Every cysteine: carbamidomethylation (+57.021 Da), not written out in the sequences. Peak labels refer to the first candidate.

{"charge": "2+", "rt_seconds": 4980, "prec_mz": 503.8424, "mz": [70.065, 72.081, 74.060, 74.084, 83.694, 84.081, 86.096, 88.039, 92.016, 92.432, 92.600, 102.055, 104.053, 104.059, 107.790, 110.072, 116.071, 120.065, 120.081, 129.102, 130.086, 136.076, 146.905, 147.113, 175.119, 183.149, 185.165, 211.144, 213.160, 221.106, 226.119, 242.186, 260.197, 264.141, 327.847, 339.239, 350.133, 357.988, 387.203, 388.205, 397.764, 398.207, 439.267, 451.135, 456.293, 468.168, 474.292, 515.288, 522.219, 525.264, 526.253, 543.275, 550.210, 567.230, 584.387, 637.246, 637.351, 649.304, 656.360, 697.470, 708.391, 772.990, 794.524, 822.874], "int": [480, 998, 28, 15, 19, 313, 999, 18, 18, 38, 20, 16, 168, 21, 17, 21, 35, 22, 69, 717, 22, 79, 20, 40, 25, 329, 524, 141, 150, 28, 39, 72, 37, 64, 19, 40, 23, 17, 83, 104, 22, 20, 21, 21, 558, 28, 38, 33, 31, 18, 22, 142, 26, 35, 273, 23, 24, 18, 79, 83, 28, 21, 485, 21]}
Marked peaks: 175.119: y(1); 456.293: y(4); 584.387: y(5); 697.470: y(6); 794.524: y(7); 397.764: y(7)^2; 213.160: b(2); 439.267: y(4)-17; 185.165: a(2); 183.149: LP-28 internal; 211.144: LP internal; 242.186: LK internal; 339.239: PLK internal; 70.065: P immonium; 72.081: V immonium; 84.081: K-17 immonium; 86.096: L/I immonium
First choice: VLPLKPALR
Probability: 0.95
Molecular formula: C48H87N13O10
Calculated mass: 1005.6699 Da
Backbone bonds with an ion: 5 of 8
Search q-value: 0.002
Neutral mass: 1005.670 Da
Residues whose order the peaks leave open: V1-L2, P6-L8

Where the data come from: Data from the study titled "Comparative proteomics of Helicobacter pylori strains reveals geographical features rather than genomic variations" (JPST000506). Sample conditions: organism: Helicobacter pylori. The protease here was trypsin.